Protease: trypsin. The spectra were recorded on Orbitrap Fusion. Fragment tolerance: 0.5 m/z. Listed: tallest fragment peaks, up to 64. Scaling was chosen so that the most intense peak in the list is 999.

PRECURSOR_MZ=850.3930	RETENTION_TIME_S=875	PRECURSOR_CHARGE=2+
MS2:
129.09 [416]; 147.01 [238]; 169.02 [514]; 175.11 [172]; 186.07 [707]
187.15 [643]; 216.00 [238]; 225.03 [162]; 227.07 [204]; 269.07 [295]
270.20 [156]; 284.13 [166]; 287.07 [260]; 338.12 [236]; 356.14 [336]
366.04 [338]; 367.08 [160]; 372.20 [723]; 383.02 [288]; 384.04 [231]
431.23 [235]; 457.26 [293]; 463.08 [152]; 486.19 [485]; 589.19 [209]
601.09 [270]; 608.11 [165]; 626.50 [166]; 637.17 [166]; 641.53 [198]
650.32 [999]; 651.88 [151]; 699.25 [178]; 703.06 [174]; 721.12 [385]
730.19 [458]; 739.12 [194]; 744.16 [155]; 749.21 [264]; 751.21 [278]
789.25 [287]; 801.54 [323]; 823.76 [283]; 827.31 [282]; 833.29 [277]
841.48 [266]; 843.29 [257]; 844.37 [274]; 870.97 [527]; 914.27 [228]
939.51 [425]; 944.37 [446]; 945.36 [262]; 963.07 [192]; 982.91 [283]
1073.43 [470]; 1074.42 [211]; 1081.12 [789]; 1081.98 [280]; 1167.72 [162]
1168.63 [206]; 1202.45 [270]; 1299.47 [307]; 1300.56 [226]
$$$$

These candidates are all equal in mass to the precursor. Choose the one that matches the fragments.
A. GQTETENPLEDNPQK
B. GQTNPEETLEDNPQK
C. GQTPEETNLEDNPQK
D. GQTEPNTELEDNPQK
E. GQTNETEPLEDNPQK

It is B, GQTNPEETLEDNPQK.

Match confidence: near certain, 99%
Ion assignments:
m/z 129.09: y1-H2O
m/z 147.01: y1
m/z 169.02: b2-NH3
m/z 186.07: b2
m/z 269.07: b3-H2O
m/z 287.07: b3
m/z 372.20: y3
m/z 383.02: b4-H2O
m/z 486.19: y4
m/z 601.09: y5
m/z 650.32: y11^2
m/z 730.19: y6
m/z 841.48: parent-H2O^2
m/z 843.29: y7
m/z 944.37: y8
m/z 945.36: y8+i
m/z 1073.43: y9
m/z 1074.42: y9+i
m/z 1202.45: y10
m/z 1299.47: y11
m/z 1300.56: y11+i